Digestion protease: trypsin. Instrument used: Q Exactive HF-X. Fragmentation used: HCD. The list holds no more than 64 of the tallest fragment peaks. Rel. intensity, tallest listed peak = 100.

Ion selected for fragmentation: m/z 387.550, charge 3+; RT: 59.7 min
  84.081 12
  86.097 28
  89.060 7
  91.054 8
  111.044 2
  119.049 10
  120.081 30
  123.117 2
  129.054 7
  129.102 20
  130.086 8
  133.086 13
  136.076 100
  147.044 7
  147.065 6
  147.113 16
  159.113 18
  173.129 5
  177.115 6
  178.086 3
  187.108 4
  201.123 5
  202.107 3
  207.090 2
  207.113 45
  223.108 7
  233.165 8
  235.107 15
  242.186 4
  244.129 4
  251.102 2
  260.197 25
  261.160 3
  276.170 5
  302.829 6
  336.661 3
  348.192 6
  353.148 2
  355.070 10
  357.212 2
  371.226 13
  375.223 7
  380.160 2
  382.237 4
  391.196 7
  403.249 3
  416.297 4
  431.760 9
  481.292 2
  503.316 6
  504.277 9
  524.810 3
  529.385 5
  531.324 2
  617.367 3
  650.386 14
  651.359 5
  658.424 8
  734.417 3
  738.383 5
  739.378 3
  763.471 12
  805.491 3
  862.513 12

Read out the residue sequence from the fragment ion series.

Precursor (3+) at m/z 387.550: neutral mass 1159.628 Da.

y ions: C-terminus first, starting mass water plus a proton (19.018):
y1 147.113: +128.095 = K
y2 260.197: +113.084 = L/I
y3 375.223: +115.026 = D
y4 503.316: +128.093 = K
y5 650.386: +147.070 = F
y6 763.471: +113.085 = L/I
Difference between MH+ and the last y ion: 397.16 = residues not identified by this step

These steps get as far as (397.16 Da)LFKDLK, leaving the gaps open. L stands for leucine or isoleucine, which have the same mass.

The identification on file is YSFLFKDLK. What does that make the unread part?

YSF accounts for the 397.16 gap (calc. 397.164).
The whole peptide comes to 1159.628 Da, against 1159.628 measured.

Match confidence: 99%
Peaks accounted for:
ion	m/z
immonium K-NH3	84.081
immonium L/I	86.097
immonium F	120.081
y1-H2O	129.102
y1-NH3	130.086
immonium Y	136.076
y1	147.113
int(SF-CO)	207.113
a2	223.108
int(FL-CO)	233.165
int(SF)	235.107
y2-H2O	242.186
int(KD)	244.129
b2	251.102
y2	260.197
int(FL)	261.160
int(FK)	276.170
int(SFL)	348.192
y3-H2O	357.212
y3	375.223
b3-H2O	380.160
y6^2	382.237
int(FKD)	391.196
y4	503.316
y5	650.386
y6	763.471
Probable co-eluting peptide: LSVGFELLRK, charge 3, m/z 387.90; its peaks: b2 201.123, y3 416.297, b5 504.277, y4 529.385, y5 658.424, y6 805.491, y7 862.513